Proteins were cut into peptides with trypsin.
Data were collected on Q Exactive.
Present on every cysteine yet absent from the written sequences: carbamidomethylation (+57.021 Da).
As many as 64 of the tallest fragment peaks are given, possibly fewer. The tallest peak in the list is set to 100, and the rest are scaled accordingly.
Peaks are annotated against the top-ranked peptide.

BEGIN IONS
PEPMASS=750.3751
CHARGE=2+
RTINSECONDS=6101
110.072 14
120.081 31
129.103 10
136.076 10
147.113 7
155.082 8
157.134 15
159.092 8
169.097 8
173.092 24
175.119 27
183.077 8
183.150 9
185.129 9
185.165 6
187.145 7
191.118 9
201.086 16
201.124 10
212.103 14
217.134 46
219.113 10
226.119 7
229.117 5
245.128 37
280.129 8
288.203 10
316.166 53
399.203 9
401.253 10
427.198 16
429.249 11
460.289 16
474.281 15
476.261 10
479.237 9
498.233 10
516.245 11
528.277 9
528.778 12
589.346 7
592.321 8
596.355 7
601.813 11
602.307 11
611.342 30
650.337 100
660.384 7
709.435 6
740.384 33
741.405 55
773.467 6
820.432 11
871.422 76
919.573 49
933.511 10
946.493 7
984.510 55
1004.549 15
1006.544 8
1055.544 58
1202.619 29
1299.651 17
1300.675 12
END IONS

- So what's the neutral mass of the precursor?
  First m/z − 1.00728, then × 2: 1498.736 Da.

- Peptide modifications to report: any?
  The answer is no.

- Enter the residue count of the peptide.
  It contains 12 residues.

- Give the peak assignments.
  175.119: y1, 288.203: y2, 474.281: y3, 611.342: y4, 740.384: y5, 871.422: y6, 984.510: y7, 1055.544: y8, 528.277: y8++, 1202.619: y9, 601.813: y9++, 1299.651: y10, 650.337: y10++, 201.086: b2, 516.245: b5, 183.077: b2-H2O, 280.129: b3-H2O, 427.198: b4-H2O, 498.233: b5-H2O, 173.092: a2, 157.134: internal AI-CO, 169.097: internal AP, 185.129: internal AI, 191.118: internal FA-CO, 217.134: internal PF-CO, 219.113: internal FA, 245.128: internal PF, 316.166: internal APF, 429.249: internal PFAI, 110.072: immonium H, 120.081: immonium F, 159.092: immonium W, 528.778: y8++ M+1

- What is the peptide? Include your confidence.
  EAPFAIMEHWLR [near certain]
Probably co-isolated: NNIHIIDLAQTVPLLHQALK/3 at m/z 751.10, with 147.113: y1, 479.237: b4, 592.321: b5, 596.355: y5, 709.435: y6, 820.432: b7, 919.573: y8, 933.511: b8, 1004.549: b9